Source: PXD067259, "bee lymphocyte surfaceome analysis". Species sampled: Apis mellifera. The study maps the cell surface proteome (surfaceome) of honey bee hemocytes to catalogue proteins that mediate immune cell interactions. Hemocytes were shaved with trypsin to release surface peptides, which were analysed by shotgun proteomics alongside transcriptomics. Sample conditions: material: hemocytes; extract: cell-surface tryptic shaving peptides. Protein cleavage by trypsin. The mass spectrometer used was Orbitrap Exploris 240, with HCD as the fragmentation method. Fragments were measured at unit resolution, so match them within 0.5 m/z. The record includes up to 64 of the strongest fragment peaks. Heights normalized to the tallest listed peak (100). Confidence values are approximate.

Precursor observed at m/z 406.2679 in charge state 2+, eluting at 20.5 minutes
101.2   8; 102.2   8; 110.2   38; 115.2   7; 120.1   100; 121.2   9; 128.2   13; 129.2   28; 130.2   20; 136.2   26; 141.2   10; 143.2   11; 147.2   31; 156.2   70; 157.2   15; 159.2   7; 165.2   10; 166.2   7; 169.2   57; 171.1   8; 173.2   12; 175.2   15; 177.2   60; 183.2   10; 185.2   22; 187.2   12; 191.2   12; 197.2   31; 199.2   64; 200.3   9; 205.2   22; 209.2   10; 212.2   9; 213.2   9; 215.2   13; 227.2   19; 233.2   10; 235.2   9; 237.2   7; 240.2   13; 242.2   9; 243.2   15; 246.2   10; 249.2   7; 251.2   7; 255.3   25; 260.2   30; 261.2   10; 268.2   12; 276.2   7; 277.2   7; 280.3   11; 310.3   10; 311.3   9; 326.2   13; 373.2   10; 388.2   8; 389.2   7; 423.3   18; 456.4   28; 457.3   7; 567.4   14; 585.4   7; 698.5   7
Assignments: 147.2 (y1 +K); 260.2 (y2 +I); 456.4 (y4 +PV); 585.4 (y5 +E); 698.5 (y6 +I); 227.2 (b2 +LI); 129.2 (y1-H2O); 242.2 (y2-H2O); 243.2 (y2-NH3); 209.2 (b2-H2O); 199.2 (a2); 457.3 (y4 iso1)
Interpretation: LIEPVIK
Estimated confidence: 80%